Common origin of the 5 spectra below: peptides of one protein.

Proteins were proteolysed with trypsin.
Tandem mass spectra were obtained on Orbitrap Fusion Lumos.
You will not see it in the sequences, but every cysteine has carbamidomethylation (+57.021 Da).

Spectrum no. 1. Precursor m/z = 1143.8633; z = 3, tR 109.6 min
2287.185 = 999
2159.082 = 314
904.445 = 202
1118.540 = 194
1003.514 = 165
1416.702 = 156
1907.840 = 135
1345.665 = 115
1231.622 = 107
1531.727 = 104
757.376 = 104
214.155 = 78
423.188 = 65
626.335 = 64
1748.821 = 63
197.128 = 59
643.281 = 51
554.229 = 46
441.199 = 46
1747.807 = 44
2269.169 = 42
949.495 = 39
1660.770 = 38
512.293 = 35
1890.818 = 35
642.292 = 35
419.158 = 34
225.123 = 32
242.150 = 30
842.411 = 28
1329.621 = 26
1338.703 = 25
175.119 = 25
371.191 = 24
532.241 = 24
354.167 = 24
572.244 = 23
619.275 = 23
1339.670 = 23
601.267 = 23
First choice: QIESMAISLYGSEICSEDANLDVFMNSHIR
Assignment confidence: confident, 99%
Peak annotations: 175.119: y1, 214.155: a2, 225.123: b2-NH3, 242.150: b2, 354.167: b3-NH3, 371.191: b3, 419.158: internal-ESMA, 441.199: b4-NH3, 512.293: y4, 626.335: y5, 642.292: b6-H2O, 757.376: y6, 842.411: b8-H2O, 904.445: y7, 1003.514: y8, 1118.540: y9, 1231.622: y10, 1345.665: y11, 1416.702: y12, 1531.727: y13, 1660.770: y14, 1747.807: y15, 1748.821: y15 isotope, 1890.818: y16-NH3, 1907.840: y16

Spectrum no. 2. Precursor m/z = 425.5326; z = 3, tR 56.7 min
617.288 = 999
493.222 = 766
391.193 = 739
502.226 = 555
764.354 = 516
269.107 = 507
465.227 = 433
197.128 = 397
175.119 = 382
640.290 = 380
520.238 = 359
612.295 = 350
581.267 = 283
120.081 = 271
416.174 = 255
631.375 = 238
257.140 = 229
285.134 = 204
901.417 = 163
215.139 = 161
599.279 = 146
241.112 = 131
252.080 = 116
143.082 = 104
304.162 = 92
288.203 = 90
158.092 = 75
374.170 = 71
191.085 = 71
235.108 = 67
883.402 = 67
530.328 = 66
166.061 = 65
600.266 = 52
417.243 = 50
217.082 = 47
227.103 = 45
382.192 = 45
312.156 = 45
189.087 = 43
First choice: ELMHFPESER
Assignment confidence: confident, 99%
Peak annotations: 120.081: Imm-F, 158.092: y1-NH3, 175.119: y1, 189.087: internal-ES-CO, 215.139: a2, 217.082: internal-ES, 227.103: internal-PE, 241.112: internal-MH-CO, 257.140: internal-HF-CO, 269.107: internal-MH, 285.134: internal-HF, 304.162: y2, 374.170: internal-FPE, 382.192: internal-LMH, 391.193: y3, 416.174: internal-MHF, 493.222: b4-H2O, 502.226: y4-H2O, 520.238: y4, 599.279: y5-H2O, 600.266: y5-NH3, 617.288: y5, 640.290: b5-H2O, 764.354: y6, 883.402: y7-H2O, 901.417: y7

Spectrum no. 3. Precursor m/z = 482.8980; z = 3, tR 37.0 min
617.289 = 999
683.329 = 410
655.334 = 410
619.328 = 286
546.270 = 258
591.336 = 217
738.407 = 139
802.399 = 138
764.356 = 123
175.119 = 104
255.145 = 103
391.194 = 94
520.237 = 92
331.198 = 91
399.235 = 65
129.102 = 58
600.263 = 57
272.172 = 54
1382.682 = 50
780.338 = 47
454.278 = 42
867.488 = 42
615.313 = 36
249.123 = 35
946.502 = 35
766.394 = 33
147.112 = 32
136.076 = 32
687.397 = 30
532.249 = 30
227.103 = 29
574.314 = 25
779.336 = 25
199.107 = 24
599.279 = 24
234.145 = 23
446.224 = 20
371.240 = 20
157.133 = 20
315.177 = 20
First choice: RELM(ox)HFPESER
Assignment confidence: confident, 99%
Peak annotations: 175.119: y1, 199.107: internal-PE-CO, 227.103: internal-PE, 371.240: a3, 391.194: y3, 399.235: b3, 520.237: y4, 546.270: b4, 599.279: y5-H2O, 600.263: y5-NH3, 617.289: y5, 619.328: b5-CH4SO, 655.334: a5, 683.329: b5, 764.356: y6, 766.394: b6-CH4SO

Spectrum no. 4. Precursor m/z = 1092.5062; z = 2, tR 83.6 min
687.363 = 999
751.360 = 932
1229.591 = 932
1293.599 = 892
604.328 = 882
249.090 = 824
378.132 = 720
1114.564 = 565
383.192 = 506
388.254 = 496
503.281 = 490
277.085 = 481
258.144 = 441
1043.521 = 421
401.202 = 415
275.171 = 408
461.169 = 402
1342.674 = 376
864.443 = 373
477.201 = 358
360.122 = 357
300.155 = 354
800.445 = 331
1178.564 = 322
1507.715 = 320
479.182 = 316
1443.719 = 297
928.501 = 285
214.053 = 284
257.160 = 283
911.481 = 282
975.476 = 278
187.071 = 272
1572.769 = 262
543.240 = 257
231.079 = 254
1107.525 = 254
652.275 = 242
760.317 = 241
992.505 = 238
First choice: DAITM(ox)ETLDADQIM(ox)TDIQK
Assignment confidence: confident, 99%
Peak annotations: 187.071: b2, 231.079: internal-TM(ox)-H2O, 249.090: internal-TM(ox), 257.160: y2-H2O, 258.144: y2-NH3, 275.171: y2, 277.085: internal-M(ox)E, 300.155: b3, 360.122: internal-TM(ox)E-H2O, 378.132: internal-TM(ox)E, 383.192: b4-H2O, 388.254: y3, 401.202: b4, 477.201: internal-IM(ox)TD, 479.182: internal-TM(ox)ET, 503.281: y4, 604.328: y5, 687.363: y6-CH4SO, 751.360: y6, 760.317: b7-H2O, 800.445: y7-CH4SO, 864.443: y7, 928.501: y8-CH4SO, 975.476: y8-NH3, 992.505: y8, 1107.525: y9, 1114.564: y10-CH4SO, 1178.564: y10, 1229.591: y11-CH4SO, 1293.599: y11, 1342.674: y12-CH4SO, 1443.719: y13-CH4SO, 1507.715: y13, 1572.769: y14-CH4SO

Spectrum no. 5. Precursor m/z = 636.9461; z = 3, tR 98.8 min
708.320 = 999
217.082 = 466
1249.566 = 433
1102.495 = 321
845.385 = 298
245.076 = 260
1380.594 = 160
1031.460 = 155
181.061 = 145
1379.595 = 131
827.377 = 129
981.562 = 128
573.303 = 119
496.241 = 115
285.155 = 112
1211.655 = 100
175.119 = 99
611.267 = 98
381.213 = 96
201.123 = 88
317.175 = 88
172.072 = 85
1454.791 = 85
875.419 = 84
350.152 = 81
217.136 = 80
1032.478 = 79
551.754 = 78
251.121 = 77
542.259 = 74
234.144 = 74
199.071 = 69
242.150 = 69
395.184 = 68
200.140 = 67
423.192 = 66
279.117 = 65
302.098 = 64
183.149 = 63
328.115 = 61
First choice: DEGNIMFAWHPDDFSK
Assignment confidence: confident, 99%
Peak annotations: 172.072: internal-GN, 217.082: a2, 234.144: y2, 245.076: b2, 251.121: internal-MF-CO, 279.117: internal-MF, 285.155: internal-GNI, 302.098: b3, 328.115: internal-PDD, 350.152: internal-MFA, 381.213: y3, 395.184: internal-AWH, 423.192: y7 2+, 496.241: y4, 551.754: y9 2+, 611.267: y5, 708.320: y6, 827.377: y7-H2O, 845.385: y7, 1031.460: y8, 1102.495: y9, 1249.566: y10, 1380.594: y11

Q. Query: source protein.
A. Amine oxidase domain-containing protein (g.28406, A0A1B6GBZ3, Cuerna arida).

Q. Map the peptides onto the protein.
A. QIESMAISLYGSEICSEDANLDVFMNSHIR (192-221), RELMHFPESER (222-232), ELMHFPESER (223-232), DEGNIMFAWHPDDFSK (383-398), DAITMETLDADQIMTDIQK (427-445).

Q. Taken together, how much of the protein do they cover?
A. covered=76; length=552 residues; coverage=14%